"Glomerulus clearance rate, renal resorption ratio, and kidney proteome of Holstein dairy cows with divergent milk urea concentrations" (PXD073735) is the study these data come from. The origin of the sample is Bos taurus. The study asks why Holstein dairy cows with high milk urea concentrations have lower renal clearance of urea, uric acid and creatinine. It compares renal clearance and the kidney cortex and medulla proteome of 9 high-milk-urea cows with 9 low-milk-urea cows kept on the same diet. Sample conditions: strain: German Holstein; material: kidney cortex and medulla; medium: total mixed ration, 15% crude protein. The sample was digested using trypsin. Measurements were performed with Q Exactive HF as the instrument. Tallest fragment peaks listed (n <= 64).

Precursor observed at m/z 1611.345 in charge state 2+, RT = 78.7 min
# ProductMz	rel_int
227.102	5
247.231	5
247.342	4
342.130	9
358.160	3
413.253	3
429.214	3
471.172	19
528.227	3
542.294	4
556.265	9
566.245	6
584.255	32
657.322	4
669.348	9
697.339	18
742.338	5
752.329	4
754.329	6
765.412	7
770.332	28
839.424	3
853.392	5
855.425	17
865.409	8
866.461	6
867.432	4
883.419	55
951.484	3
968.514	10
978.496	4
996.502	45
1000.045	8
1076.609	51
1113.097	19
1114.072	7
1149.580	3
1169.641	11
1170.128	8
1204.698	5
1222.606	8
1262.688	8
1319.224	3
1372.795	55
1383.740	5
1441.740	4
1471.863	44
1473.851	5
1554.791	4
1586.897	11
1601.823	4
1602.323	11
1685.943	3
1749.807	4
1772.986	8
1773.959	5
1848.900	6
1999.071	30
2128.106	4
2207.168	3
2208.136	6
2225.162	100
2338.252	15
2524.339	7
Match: IPEDEIWLPEPESVDVPAKPITTTFLQR via the M+1 peak, very high, 99%
PTMs: none
Theoretical neutral mass: 3219.6703 Da
Intensity explained: 89%
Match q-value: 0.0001
From protein: Amine oxidase [flavin-containing] B (MAOB, P56560)
Protein positions: 457-484
Precursor neutral mass: 3220.675 Da (M+1 peak)
Ions assigned:
| m/z | ion |
|---|---|
| 765.412 | y6 |
| 866.461 | y7 |
| 1076.609 | y9 |
| 1204.698 | y10 |
| 1372.795 | y12 |
| 1471.863 | y13 |
| 1586.897 | y14 |
| 1685.943 | y15 |
| 1772.986 | y16 |
| 1999.071 | y18 |
| 1000.045 | y18^2 |
| 2128.106 | y19 |
| 2225.162 | y20 |
| 1113.097 | y20^2 |
| 2338.252 | y21 |
| 1169.641 | y21^2 |
| 2524.339 | y22 |
| 1262.688 | y22^2 |
| 1319.224 | y23^2 |
| 1383.740 | y24^2 |
| 584.255 | b5 |
| 697.339 | b6 |
| 883.419 | b7 |
| 996.502 | b8 |
| 1222.606 | b10 |
| 1749.807 | b15 |
| 1848.900 | b16 |
| 2207.168 | y20-H2O |
| 2208.136 | y20-NH3 |
| 566.245 | b5-H2O |
| 865.409 | b7-H2O |
| 978.496 | b8-H2O |
| 669.348 | a6 |
| 855.425 | a7 |
| 968.514 | a8 |
| 1601.823 | precursor-H2O^2 |
| 1602.323 | precursor-NH3^2 |
| 227.102 | PE internal |
| 342.130 | PED internal |
| 358.160 | DEI internal |
| 413.253 | IWL internal |
| 429.214 | EIW internal |
| 471.172 | PEDE internal |
| 528.227 | PESVD internal |
| 542.294 | EIWL internal |
| 770.332 | PEDEIW internal |